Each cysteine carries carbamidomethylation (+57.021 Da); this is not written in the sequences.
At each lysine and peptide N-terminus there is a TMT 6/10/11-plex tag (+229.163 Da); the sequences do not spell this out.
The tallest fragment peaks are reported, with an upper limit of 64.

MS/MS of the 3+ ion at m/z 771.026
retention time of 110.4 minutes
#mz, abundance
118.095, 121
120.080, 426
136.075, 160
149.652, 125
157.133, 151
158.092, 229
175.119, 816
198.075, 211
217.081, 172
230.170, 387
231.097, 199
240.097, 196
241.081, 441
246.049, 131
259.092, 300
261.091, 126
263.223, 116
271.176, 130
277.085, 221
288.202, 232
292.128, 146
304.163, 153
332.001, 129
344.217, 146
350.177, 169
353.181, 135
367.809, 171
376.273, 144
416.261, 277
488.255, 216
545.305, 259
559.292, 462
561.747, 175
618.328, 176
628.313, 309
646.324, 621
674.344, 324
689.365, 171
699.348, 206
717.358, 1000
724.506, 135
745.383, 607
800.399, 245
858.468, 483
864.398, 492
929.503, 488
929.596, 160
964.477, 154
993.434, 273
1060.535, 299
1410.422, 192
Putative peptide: EEASAM(ox)EEEMALAEEQLR, probability 99%
Mods: oxidation on M6
Formula: C91[13C]4H156N23[15N]O38S2
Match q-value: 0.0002
Source protein: Pre-mRNA-splicing factor ATP-dependent RNA helicase PRP16 (DHX38, Q92620)
Protein positions: 1167-1184
Protein's organism: Homo sapiens
Neutral mass: 2310.056 Da
Order not fixed by the main ion series: E1-E2
Peak annotations:
y1-NH3	158.092
y1	175.119
intact tag	230.170
internal-EE-CO	231.097
internal-EE-H2O	241.081
internal-EE	259.092
internal-EM	261.091
y2-NH3	271.176
internal-M(ox)E	277.085
y2	288.202
y3	416.261
b2	488.255
y4	545.305
b3	559.292
a4	618.328
b4-H2O	628.313
b4	646.324
y5	674.344
a5	689.365
b5-H2O	699.348
b5	717.358
y6	745.383
b6-CH4SO	800.399
y7	858.468
b6	864.398
y8	929.503
b7	993.434
y9	1060.535

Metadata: Source organism: Homo sapiens. Experimental condition: strain: MIA PaCa-2; material: cells. Proteolysis: trypsin. MS/MS acquired on Q Exactive.